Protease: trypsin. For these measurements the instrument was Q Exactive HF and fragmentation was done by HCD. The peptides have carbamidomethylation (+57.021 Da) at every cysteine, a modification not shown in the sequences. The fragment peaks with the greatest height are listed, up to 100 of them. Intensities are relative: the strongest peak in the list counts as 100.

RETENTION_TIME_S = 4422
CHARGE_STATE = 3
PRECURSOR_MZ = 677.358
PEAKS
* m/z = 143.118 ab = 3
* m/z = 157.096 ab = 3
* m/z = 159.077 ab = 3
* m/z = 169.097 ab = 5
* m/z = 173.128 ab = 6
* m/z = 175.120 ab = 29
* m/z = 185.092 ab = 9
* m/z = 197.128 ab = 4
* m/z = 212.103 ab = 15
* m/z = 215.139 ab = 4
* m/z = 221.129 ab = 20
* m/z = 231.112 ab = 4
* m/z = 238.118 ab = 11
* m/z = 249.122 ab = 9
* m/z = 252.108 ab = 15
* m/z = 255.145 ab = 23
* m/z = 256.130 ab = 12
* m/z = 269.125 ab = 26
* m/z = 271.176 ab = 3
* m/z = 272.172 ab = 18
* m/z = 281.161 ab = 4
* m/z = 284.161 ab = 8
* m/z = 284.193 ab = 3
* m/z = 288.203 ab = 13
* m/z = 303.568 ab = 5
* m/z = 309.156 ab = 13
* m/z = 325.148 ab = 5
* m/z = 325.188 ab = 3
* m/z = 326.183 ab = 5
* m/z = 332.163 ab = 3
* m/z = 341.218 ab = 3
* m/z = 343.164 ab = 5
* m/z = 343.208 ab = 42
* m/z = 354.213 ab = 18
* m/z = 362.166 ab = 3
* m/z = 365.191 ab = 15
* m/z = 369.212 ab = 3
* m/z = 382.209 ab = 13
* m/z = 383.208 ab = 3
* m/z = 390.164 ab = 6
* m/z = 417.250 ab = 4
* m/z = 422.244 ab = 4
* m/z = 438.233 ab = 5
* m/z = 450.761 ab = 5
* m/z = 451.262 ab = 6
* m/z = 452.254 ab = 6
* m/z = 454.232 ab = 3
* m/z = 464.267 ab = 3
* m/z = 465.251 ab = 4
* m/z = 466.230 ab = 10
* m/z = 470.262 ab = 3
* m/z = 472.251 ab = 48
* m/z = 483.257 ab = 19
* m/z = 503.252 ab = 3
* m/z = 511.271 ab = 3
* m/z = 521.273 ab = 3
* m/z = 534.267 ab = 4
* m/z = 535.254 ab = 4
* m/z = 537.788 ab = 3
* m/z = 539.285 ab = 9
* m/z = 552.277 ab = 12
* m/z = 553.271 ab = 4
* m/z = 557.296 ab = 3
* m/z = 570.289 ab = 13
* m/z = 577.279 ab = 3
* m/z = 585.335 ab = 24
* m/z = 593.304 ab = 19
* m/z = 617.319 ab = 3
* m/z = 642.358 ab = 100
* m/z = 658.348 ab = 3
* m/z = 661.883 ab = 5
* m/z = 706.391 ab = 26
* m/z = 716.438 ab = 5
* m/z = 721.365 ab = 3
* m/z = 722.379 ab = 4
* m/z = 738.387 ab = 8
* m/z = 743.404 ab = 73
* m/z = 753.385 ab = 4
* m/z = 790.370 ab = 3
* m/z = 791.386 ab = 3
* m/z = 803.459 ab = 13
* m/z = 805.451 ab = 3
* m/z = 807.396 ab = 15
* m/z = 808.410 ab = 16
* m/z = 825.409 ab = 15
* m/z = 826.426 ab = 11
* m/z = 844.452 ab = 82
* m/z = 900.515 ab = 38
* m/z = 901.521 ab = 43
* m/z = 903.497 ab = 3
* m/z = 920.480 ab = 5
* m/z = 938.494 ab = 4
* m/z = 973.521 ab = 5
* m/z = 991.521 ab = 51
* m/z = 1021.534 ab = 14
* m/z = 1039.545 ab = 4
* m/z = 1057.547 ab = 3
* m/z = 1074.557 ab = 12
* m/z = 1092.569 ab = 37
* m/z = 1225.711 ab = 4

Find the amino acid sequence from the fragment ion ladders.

Neutral precursor mass: 2029.052 Da, from m/z 677.358 at charge 3+.

y series | from C-terminus | start H2O + H+ (19.018):
y1 175.120: +156.102 = R
y2 272.172: +97.052 = P
y3 343.208: +71.036 = A
y4 472.251: +129.043 = E
y5 585.335: +113.084 = L/I
y6 642.358: +57.023 = G
y7 743.404: +101.046 = T
y8 844.452: +101.048 = T
y9 991.521: +147.069 = F
y10 1092.569: +101.048 = T
From the last y ion up to MH+: 937.49 = a gap (residues unknown)

b series, reading in from the N-terminus, initial value a proton (1.007):
b? 269.125: +268.118 = tentatively H + M, order unknown
b? 382.209: +113.084 = L/I
b? 483.257: +101.048 = T
b? 570.289: +87.032 = S
b? 825.409: +255.120 = a gap (residues unknown)
b? 938.494: +113.085 = L/I
b? 1039.545: +101.051 = T

Result: [268.118 Da]LTS[255.120 Da]LTFTTGLEAPR, incomplete where a mass is shown. L is written for L/I.

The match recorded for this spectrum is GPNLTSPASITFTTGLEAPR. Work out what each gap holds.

268.118 Da is GPN, whose residues add up to 268.117.
255.120 Da is PAS, whose residues add up to 255.122.
Whole peptide: calculated 2029.048 Da, measured 2029.052.

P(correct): 99%
Peak labels:
mz,ion
157.096,internal SP-CO
159.077,internal AS
169.097,internal PA
175.120,y1
185.092,internal SP
197.128,internal LT-H2O
212.103,internal PN
215.139,internal LT
221.129,internal TF-CO
231.112,internal TF-H2O
238.118,internal SPA-H2O
249.122,internal TF
255.145,y2-NH3
256.130,internal SPA
269.125,b3
272.172,y2
325.188,internal PNL
326.183,y3-NH3
343.164,internal SPAS
343.208,y3
354.213,a4
369.212,internal PASI
382.209,b4
466.230,b5-NH3
470.262,internal PASIT
472.251,y4
483.257,b5
537.788,y10-H2O^2+
552.277,b6-H2O
570.289,b6
585.335,y5
642.358,y6
658.348,y19^3+
722.379,y14-NH3^2+
743.404,y7
807.396,b9-H2O
825.409,b9
844.452,y8
920.480,b10-H2O
938.494,b10
991.521,y9
1021.534,b11-H2O
1039.545,b11
1074.557,y10-H2O
1092.569,y10
Likely also present: NHLVEIPPNLPSSLVELR (3+), giving b2 252.108, y2 288.203, b3 365.191, b5 593.304, b6 706.391, y7 803.459, y8 900.515